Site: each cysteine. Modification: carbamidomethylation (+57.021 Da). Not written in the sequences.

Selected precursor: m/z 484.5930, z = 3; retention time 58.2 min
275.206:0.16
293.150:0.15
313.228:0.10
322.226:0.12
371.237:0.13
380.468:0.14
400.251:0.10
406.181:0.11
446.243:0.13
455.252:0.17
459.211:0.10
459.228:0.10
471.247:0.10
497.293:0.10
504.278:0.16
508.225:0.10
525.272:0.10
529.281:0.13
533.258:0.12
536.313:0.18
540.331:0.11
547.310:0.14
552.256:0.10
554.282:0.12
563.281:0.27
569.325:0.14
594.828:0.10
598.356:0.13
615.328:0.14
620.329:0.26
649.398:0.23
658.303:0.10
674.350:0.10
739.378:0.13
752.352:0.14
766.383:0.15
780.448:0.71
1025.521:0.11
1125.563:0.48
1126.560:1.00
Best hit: NVITDEMLFNKK 0.99
Monoisotopic mass: 1450.7490 Da | Bonds covered: 6 of 11 | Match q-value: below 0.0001 | Protein match: Protein kinase domain-containing protein (Fjoh_0062, A5FNW3) | Location: 319-330 | Neutral mass: 1450.757 Da | Residues whose order the peaks leave open: N1-I3, T4-D5, F9-N10
Ion assignments: y2 (275.21) | y3-H2O (371.24) | y7-H2O^2 (446.24) | y7^2 (455.25) | b5-H2O (525.27) | y4 (536.31) | y9-H2O^2 (554.28) | y9^2 (563.28) | y5 (649.40) | y6 (780.45) | y9 (1125.56)

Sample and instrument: The sample was prepared from Flavobacterium johnsoniae. Sample conditions: medium: CYE medium. Proteins were subjected to digestion with trypsin. These spectra were measured on timsTOF Pro.